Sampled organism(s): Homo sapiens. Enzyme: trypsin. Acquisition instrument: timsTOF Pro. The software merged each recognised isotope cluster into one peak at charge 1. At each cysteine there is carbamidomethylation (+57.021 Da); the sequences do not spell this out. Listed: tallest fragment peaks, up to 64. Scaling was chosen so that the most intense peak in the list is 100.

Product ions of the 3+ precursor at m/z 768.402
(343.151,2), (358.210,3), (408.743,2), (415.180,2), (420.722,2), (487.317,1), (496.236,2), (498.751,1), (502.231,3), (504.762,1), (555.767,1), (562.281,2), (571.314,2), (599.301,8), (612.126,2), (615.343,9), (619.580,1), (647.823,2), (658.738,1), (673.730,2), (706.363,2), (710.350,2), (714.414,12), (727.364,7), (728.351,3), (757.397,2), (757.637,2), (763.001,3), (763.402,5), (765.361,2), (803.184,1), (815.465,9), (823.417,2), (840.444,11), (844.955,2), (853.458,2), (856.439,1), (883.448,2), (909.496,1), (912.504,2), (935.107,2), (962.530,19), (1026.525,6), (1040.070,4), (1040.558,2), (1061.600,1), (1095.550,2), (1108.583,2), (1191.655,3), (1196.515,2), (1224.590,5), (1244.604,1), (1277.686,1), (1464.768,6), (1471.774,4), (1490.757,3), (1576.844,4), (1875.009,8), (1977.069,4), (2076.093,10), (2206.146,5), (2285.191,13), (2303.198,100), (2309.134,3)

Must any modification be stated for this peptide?
No modifications to list.

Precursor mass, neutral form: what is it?
Evaluating 3 × (m/z − 1.00728) gives 2302.184 Da.

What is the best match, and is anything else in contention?
PETTGIQIWSEVFTVEKPGGK [0.99]

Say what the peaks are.
y4	358.210
internal WSEV	502.231
a6	571.314
b6	599.301
y6	615.343
y7	714.414
b7	727.364
y8	815.465
b8-NH3	823.417
b8	840.444
y16(2+)	909.496
y9	962.530
b9	1026.525
y10	1061.600
b10-H2O	1095.550
b11-H2O	1224.590
y12	1277.686
y14	1576.844
y17	1875.009
y20	2206.146
parent	2303.198

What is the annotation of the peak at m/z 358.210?
Assignment for m/z 358.210: y4, i.e. the last 4 residues (PGGK), charge 1+.

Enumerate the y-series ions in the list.
y4, y6, y7, y8, y9, y10, y12, y14, y16, y17 and y20.

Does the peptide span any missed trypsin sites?
Zero missed sites.

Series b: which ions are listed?
b6, b7, b8 and b9.